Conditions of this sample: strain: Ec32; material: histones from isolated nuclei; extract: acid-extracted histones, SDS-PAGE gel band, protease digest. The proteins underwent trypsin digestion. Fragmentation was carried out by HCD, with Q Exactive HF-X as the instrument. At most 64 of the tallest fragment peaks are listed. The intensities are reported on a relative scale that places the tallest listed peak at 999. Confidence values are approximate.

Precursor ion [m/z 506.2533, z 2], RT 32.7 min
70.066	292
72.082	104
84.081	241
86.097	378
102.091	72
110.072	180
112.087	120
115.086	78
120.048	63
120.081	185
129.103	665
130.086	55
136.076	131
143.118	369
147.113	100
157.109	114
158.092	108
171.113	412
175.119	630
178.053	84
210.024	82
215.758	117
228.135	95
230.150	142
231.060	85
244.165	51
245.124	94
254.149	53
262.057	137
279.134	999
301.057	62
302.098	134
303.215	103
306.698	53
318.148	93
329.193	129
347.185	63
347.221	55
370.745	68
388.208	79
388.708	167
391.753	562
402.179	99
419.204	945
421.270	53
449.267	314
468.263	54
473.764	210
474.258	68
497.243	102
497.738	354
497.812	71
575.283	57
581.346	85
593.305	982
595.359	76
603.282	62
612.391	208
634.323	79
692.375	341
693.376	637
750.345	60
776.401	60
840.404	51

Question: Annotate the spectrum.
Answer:
593.305 y5
419.204 b3
175.119 y1
497.738 parent-NH3(2+)
70.066 P immonium
120.081 F immonium
112.087 R-NH3 immonium
157.109 y1-H2O
158.092 y1-NH3
497.243 parent-H2O(2+)
402.179 b3-NH3
245.124 y2-NH3
603.282 b5

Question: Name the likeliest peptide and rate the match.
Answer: {"RFDPSFSR": "95%"}

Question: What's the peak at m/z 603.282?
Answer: What appears at m/z 603.282 is b5, namely the first 5 residues (RFDPS), charge 1+.

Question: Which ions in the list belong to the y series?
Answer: y1 and y5.

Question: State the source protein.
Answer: Oxidoreductase, NAD-binding, myo-inositol 2-dehydrogenase (Esi_0110_0059, D7FHR9), residues 149 to 156.

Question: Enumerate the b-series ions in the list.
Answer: b3 and b5.